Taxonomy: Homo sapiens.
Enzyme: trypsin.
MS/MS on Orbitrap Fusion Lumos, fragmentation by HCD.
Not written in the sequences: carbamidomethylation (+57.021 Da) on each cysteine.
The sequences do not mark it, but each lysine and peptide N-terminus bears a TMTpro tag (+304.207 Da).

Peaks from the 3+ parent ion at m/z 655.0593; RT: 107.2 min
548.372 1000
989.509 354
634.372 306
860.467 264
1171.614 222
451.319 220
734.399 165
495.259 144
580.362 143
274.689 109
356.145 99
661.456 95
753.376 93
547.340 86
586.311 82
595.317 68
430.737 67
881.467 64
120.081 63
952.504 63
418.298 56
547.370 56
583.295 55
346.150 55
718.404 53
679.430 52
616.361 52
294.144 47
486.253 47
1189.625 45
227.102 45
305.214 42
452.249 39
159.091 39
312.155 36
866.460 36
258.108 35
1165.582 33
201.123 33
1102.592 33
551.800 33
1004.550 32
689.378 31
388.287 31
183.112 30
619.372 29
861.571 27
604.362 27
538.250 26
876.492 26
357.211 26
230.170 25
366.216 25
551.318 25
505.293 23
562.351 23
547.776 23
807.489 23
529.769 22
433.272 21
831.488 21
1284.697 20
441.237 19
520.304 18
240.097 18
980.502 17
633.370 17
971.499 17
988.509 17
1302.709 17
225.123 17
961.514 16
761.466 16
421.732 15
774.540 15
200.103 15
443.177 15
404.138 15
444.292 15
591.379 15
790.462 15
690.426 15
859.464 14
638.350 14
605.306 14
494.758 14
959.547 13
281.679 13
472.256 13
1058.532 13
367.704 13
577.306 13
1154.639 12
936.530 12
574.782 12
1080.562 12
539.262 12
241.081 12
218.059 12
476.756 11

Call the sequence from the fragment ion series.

Precursor (3+) at m/z 655.0593: neutral mass 1962.156 Da.

y ladder from the C-terminus, baseline water + proton = 19.018:
y1 451.319: +432.301 = K(+304.21)
y2 548.372: +97.053 = P
y3 661.456: +113.084 = L/I
y4 774.540: +113.084 = L/I
y5 861.571: +87.031 = S
Delta (MH+ - last y): 1101.59 = a gap, left open

b fragments, read from the N-terminus, starting with one proton (1.007):
b1 418.298: +417.291 = L/I with the terminal +304.21
b2 547.340: +129.042 = E
b3 634.372: +87.032 = S
b5 860.467: +226.095 = maybe E + P; order not shown
b6 989.509: +129.042 = E
b7 1102.592: +113.083 = L/I
b8 1189.625: +87.033 = S
b9 1302.709: +113.084 = L/I
MH+ less water exceeds the last b ion by 642.44, corresponding to a gap, left open

Putting the steps together: LES[gap 226.095]ELSLLPK. This is not a full sequence. Each L may be isoleucine.

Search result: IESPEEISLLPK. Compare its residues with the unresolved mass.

The gap of 226.095 is PE, calculated 226.095.
Calculated mass 1962.153 Da; observed 1962.156 Da.

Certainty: 99%
Peak annotations: 451.319 (y1) | 548.372 (y2) | 274.689 (y2++) | 661.456 (y3) | 774.540 (y4) | 861.571 (y5) | 418.298 (b1) | 547.340 (b2) | 634.372 (b3) | 860.467 (b5) | 989.509 (b6) | 1102.592 (b7) | 1189.625 (b8) | 1302.709 (b9) | 616.361 (b3-H2O) | 971.499 (b6-H2O) | 1171.614 (b8-H2O) | 1284.697 (b9-H2O) | 961.514 (a6) | 183.112 (int(IS-H2O)) | 201.123 (int(IS)) | 227.102 (int(PE)) | 356.145 (int(PEE)) | 443.177 (int(ESPE)) | 305.214 (tag ion)